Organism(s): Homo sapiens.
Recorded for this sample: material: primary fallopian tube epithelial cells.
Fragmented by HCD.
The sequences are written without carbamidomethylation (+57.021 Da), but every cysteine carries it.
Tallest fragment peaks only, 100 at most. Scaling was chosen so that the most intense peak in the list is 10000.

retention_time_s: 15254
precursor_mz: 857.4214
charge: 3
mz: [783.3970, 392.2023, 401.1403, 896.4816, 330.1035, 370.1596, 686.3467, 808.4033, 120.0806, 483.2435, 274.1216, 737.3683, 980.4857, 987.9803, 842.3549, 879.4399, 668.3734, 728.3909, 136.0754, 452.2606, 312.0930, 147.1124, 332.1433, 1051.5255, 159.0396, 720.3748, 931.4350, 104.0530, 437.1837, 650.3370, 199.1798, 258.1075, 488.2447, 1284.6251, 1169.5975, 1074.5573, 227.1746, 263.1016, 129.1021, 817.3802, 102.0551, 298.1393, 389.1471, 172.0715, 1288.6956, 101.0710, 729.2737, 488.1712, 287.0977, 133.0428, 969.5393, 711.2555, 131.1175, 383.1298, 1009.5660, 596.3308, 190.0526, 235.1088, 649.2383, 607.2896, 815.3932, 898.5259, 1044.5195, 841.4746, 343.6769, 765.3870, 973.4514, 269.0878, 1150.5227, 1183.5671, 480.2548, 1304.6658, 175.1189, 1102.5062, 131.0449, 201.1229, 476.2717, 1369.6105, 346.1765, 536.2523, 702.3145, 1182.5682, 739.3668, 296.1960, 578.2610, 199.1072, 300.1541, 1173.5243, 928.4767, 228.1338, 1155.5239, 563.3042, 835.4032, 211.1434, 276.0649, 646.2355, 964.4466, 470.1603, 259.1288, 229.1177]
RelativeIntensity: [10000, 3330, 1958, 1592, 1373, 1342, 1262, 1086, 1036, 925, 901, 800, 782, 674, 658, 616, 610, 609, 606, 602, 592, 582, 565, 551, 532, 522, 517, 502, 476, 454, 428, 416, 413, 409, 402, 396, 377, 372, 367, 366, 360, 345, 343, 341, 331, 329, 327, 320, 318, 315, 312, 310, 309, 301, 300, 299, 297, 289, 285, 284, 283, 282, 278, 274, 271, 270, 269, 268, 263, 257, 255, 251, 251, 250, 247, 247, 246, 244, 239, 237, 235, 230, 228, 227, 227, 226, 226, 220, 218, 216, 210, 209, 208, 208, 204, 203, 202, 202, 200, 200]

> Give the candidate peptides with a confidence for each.
(carb)-DGNASGTTLLEALDCILPPTRPTD (99%)

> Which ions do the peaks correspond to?
783.3970 y7; 392.2023 y7++; 401.1403 b4; 896.4816 y8; 330.1035 b3; 686.3467 y6; 274.1216 int. CI; 842.3549 b9-H2O; 452.2606 int. PPTR; 312.0930 b3-H2O; 332.1433 y3; 159.0396 b1; 199.1798 int. LL-CO; 488.2447 y4; 1284.6251 y11; 1169.5975 y10; 227.1746 int. LL; 102.0551 immonium E; 389.1471 int. LDC; 172.0715 int. GN; 729.2737 b8-H2O; 488.1712 b5; 133.0428 immonium C(cam); 383.1298 b4-H2O; 1009.5660 y9; 343.6769 y6++; 765.3870 y7-H2O; 973.4514 b10; 1102.5062 b11; 131.0449 a1; 201.1229 int. LD-CO; 199.1072 int. PT; 300.1541 int. ALD; 1173.5243 b12; 1155.5239 b12-H2O; 211.1434 int. LP; 276.0649 int. DC; 646.2355 b7; 470.1603 b5-H2O; 229.1177 int. LD